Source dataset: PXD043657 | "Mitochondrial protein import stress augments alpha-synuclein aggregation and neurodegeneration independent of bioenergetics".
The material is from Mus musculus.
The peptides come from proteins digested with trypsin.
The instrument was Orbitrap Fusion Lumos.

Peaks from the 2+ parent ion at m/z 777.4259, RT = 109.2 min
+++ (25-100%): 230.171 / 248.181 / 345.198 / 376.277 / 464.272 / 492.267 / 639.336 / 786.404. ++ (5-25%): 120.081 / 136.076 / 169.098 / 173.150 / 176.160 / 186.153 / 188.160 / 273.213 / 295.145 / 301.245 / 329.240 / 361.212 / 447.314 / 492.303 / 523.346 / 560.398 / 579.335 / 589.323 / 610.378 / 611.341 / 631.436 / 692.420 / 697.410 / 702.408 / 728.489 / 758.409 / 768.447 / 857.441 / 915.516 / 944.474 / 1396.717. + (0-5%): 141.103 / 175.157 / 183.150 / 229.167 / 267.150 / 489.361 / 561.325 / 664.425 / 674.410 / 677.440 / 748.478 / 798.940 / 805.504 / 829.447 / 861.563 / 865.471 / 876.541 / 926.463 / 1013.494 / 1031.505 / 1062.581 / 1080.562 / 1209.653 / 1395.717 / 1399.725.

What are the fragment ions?
y1: 376.277
y2: 523.346
y3: 610.378
y4: 697.410
y5: 768.447
y6: 915.516
y7: 1062.581
y8: 1209.653
b1: 345.198
b2: 492.267
b3: 639.336
b4: 786.404
b5: 857.441
b6: 944.474
b7: 1031.505
b6-H2O: 926.463
b7-H2O: 1013.494
a2: 464.272
a3: 611.341
a4: 758.409
a5: 829.447
internal FF-CO: 267.150
internal FF: 295.145
F immonium: 120.081
tag ion: 230.171

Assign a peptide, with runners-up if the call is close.
1. [TMT6plex]-DFFFASSFK[TMT6plex] (confidence 99%)
Further peaks fit a co-eluting peptide: [TMT6plex]-VYSILASTLK[TMT6plex] (2+), giving y2 489.361, b2 492.303, b3 579.335, y4 677.440, b4 692.420, y5 748.478, b5 805.504, y6 861.563, b6 876.541